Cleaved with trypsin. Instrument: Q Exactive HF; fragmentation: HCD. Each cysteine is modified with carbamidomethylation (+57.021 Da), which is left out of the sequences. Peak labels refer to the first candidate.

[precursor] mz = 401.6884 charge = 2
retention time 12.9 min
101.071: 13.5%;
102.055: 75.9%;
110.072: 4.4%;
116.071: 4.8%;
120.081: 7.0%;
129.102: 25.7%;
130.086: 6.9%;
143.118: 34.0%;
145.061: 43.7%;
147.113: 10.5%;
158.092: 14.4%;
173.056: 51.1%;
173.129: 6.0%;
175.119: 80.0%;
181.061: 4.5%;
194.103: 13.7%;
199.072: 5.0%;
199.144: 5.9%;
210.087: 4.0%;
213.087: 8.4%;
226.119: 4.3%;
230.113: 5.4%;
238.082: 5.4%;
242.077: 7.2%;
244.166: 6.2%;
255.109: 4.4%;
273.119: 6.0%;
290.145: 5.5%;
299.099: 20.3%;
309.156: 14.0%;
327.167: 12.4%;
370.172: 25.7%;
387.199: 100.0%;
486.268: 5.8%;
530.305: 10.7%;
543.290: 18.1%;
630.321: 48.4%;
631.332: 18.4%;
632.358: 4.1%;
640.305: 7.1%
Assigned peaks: imm E at 102.055 | a1 at 145.061 | y1-17 at 158.092 | b1 at 173.056 | y1 at 175.119 | int PD at 213.087 | b2-18 at 242.077 | y2-17 at 273.119 | y2 at 290.145 | b3-18 at 299.099 | y3-17 at 370.172 | y3 at 387.199 | y4 at 486.268 | y5 at 543.290 | y6 at 630.321
Likeliest peptide: [+43.0058]-ESGVPDR
Conf.: highly likely
Modified residues: carbamylation on the N-terminus
Chemical formula: C31H51N11O14
Monoisotopic mass: 801.3617 Da
Mass error: +0.7 ppm
Share of listed intensity explained: 68%
Bond coverage: 6 of 6
Neutral mass: 801.362 Da
Stretches of unproven order: none